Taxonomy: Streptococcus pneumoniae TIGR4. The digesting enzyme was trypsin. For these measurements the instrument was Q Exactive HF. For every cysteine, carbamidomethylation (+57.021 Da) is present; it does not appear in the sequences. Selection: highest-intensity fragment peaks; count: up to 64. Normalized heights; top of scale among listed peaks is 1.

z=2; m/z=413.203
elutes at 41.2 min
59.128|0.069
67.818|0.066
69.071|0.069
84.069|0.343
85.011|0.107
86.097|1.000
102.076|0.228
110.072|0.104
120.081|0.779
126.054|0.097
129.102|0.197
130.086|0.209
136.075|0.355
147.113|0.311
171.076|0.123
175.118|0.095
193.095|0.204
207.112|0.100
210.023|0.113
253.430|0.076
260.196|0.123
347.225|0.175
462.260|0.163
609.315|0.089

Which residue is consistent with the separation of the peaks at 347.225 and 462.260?
The gap amounts to 115.035; the matching residue is aspartate (D) at residue mass 115.027.

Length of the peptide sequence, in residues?
It contains 7 residues.

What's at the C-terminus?
The residue is lysine (K).

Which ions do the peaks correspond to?
y1 +K 147.113 | y2 +L 260.196 | y3 +S 347.225 | y4 +D 462.260 | y5 +F 609.315 | y1-H2O 129.102 | y1-NH3 130.086 | imm(L/I) 86.097 | imm(F) 120.081

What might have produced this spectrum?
{"ESFDSLK": "99%"}

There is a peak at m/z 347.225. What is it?
The signal at m/z 347.225 corresponds to y3, namely the last 3 residues (SLK), charge 1+.

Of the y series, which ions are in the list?
y1, y2, y3, y4 and y5.

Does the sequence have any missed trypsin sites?
No missed sites.

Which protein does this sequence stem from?
Polysaccharide pyruvyl transferase domain-containing protein (SP_0355, A0A0H2UNJ0), residues 143 to 149.